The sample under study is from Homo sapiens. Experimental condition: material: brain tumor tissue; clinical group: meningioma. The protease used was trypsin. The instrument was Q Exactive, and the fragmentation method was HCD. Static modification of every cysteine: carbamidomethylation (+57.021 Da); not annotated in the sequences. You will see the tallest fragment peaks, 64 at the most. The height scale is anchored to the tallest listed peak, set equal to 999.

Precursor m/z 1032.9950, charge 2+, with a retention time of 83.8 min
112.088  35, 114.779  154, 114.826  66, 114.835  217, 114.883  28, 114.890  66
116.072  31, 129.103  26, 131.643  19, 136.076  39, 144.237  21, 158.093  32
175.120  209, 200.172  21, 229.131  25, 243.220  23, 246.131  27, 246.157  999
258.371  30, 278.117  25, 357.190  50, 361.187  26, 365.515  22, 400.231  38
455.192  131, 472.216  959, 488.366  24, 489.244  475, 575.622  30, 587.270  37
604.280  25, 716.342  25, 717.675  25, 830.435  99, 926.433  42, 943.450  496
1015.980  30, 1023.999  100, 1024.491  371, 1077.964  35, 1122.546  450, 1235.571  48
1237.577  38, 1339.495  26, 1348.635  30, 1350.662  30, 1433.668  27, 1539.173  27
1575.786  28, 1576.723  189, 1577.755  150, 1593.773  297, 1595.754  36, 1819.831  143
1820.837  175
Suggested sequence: RAEDGSVIDYELIDQDAR - 0.99
PTMs: none; Elemental formula: C86H137N25O34; Precursor error: -0.3 ppm; Bond coverage: 12 of 17; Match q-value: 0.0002; Organism: Homo sapiens; Measured neutral mass: 2063.975 Da; Residues the ladder does not order: R1-E3, G5-V7, Y10-E11
Matched peaks: 112.09 (immonium R-NH3), 136.08 (immonium Y), 158.09 (y1-NH3), 175.12 (y1), 229.13 (y2-NH3), 246.16 (y2), 357.19 (b3), 361.19 (y3), 455.19 (b4-NH3), 472.22 (b4), 489.24 (y4), 604.28 (y5), 830.44 (y7), 926.43 (b9-NH3), 943.45 (b9), 1024.00 (parent-H2O^2+), 1024.49 (parent-NH3^2+), 1122.55 (y9), 1235.57 (b11), 1237.58 (y10), 1348.64 (b12), 1350.66 (y11), 1575.79 (y14-H2O), 1576.72 (b14), 1593.77 (y14), 1819.83 (b16), 1820.84 (y16-NH3)